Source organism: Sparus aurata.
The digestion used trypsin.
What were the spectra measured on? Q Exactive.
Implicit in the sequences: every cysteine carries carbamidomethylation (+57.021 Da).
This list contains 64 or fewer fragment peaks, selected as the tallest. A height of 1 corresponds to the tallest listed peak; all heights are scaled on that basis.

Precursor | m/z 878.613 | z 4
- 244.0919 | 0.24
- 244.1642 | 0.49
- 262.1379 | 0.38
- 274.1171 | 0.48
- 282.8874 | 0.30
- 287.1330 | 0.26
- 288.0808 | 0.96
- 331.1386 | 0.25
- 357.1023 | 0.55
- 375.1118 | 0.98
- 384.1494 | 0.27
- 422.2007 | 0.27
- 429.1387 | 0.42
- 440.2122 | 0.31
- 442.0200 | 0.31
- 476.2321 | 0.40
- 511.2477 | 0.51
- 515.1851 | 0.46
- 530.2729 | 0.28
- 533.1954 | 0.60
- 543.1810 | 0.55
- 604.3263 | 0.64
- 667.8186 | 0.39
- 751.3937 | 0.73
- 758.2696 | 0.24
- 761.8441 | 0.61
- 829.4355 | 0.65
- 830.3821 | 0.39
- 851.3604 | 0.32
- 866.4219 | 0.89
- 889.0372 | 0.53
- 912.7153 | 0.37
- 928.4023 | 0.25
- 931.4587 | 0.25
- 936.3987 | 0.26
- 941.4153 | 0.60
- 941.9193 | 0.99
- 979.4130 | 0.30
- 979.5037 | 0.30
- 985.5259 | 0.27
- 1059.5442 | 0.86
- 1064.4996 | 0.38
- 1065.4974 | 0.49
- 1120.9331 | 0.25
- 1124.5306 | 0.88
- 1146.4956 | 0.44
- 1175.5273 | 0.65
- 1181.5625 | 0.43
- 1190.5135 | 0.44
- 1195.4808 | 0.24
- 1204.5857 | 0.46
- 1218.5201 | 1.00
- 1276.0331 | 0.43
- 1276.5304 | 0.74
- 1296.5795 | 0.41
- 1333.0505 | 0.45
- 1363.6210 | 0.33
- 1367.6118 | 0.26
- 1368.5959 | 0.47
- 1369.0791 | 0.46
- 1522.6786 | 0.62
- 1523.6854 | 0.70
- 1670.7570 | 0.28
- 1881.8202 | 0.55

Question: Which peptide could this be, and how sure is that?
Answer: DGDSWGSAANDGSGDTHPDFPEDSDIDFKDVDK
ID confidence: 99%

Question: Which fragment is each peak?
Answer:
1218.52: y22(2+)
941.92: y16(2+) iso1
375.11: b4
288.08: b3
866.42: y7
1276.53: y23(2+) iso1
751.39: y6
1523.69: y13 iso1
604.33: y5
1522.68: y13
761.84: y13(2+)
941.42: y16(2+)
1881.82: y16
543.18: b5-18
357.10: b4-18
889.04: y24(3+)
274.12: internal-SW
1333.05: y24(2+)
1146.50: y20(2+)
1181.56: y10
1276.03: y23(2+)
1296.58: y11
476.23: y4
262.14: y2
912.72: y25(3+)
979.50: y8
287.13: internal-GSAA
936.40: y26(3+)
331.14: internal-SWG
758.27: b8-18

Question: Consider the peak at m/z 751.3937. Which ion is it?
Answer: Peak m/z 751.3937 -> y6: the last 6 residues (FKDVDK), charge 1+.

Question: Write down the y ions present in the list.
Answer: y2, y4, y5, y6, y7, y8, y10, y11, y13, y16, y20, y22, y23, y24, y25 and y26.

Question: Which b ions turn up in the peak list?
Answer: b3 and b4.